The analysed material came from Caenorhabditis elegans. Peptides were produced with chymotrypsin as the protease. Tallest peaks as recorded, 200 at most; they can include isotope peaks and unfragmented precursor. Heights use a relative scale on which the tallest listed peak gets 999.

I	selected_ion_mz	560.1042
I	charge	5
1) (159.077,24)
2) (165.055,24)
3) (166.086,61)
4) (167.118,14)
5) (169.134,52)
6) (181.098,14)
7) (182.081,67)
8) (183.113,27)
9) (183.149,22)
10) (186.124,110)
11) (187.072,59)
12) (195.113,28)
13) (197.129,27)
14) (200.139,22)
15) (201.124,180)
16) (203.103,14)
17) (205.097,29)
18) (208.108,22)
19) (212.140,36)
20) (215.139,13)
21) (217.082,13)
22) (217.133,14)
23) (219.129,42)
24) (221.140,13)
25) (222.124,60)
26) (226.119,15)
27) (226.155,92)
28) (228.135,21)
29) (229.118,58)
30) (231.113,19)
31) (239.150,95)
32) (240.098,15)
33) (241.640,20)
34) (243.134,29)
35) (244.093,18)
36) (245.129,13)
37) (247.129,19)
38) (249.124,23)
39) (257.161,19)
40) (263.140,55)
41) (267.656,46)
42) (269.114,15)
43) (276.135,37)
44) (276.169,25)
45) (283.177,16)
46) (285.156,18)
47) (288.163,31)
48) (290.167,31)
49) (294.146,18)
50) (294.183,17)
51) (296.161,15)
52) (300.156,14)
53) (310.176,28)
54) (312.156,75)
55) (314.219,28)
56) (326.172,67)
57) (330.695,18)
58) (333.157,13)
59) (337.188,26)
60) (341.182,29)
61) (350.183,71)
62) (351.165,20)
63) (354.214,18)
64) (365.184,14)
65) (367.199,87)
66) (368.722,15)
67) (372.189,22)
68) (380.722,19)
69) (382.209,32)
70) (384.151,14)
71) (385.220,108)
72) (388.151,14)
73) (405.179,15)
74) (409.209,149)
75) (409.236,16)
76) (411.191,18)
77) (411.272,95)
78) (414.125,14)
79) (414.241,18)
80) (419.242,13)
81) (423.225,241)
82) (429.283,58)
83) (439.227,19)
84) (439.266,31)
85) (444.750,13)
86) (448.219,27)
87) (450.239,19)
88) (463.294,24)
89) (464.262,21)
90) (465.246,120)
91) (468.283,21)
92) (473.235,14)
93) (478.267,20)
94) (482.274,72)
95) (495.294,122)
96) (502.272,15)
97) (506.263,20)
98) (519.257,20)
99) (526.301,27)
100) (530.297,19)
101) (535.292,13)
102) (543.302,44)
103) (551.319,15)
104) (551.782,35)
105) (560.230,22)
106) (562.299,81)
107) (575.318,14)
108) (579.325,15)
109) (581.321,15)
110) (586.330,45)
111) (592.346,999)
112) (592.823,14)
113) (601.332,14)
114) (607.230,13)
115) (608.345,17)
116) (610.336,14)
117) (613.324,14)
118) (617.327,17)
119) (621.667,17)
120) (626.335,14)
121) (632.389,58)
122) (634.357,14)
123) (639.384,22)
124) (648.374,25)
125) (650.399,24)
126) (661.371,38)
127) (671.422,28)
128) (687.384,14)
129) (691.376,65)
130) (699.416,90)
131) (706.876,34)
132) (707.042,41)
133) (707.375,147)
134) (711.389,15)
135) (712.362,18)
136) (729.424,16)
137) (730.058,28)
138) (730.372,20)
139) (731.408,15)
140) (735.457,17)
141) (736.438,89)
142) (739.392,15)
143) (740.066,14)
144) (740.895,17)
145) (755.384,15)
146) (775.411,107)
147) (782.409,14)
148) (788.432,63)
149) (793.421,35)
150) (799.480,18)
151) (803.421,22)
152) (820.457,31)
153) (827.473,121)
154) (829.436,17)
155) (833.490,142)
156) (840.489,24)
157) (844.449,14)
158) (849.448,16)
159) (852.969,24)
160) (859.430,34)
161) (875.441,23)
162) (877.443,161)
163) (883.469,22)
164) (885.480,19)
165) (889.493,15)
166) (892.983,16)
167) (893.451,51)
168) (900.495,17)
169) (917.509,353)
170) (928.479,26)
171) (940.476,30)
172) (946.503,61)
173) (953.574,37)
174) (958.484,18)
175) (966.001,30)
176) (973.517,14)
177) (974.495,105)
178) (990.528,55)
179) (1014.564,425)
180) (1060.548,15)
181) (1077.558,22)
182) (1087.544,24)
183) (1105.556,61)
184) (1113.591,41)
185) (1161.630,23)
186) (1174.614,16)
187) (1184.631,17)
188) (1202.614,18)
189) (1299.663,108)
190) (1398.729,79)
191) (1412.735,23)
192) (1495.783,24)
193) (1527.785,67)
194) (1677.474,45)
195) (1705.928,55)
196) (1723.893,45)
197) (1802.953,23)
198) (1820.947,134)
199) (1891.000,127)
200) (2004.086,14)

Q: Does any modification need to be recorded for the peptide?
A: Modifications to report: none.

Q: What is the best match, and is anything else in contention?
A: QKQPPVDLGEGKTKEFPPLDPKGKY (prob. 0.99)

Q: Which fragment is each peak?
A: 159.077: int(GE-CO); 167.118: int(PP-CO); 169.134: int(PV-CO); 182.081: y1; 186.124: int(GK); 187.072: int(GE); 195.113: int(PP); 197.129: int(PV); 201.124: int(DL-CO); 217.133: int(FP-CO); 226.119: int(QP); 226.155: int(PK); 229.118: int(DL); 239.150: b2-H2O; 241.640: b4++; 244.093: int(GEG); 245.129: int(FP); 257.161: b2; 283.177: int(PKG); 288.163: y5-NH3++; 290.167: b5++; 294.183: int(PPV); 300.156: int(LGE); 310.176: y2; 312.156: int(PVD); 314.219: int(KGK); 326.172: int(PLD); 330.695: b6-H2O++; 341.182: int(DPK); 354.214: int(KQP); 367.199: y3; 372.189: int(GEGK); 385.220: b3; 409.209: int(PPVD); 411.272: int(PKGK); 423.225: int(PPLD); 444.750: b8-H2O++; 464.262: b4-H2O; 465.246: b4-NH3; 478.267: y4-NH3; 482.274: b4; 495.294: y4; 506.263: int(TKEF); 551.319: int(PLDPK); 562.299: b5-NH3; 575.318: y5-NH3; 579.325: b5; 581.321: y10++; 592.346: y5; 608.345: int(PLDPKG); 648.374: int(PPLDPK); 661.371: b6-NH3; 707.042: y19+++; 707.375: y6; 740.066: y20+++; 775.411: b7-H2O; 793.421: b7; 820.457: y7; 852.969: y15++; 883.469: b16-NH3++; 917.509: y8; 946.503: b9-NH3; 1014.564: y9; 1161.630: y10; 1891.000: y17; 2004.086: y18

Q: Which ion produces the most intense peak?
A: m/z 592.346 is due to y5, that is, the last 5 residues (PKGKY), charge 1+.

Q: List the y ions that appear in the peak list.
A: y1, y2, y3, y4, y5, y6, y7, y8, y9, y10, y15, y17, y18, y19 and y20.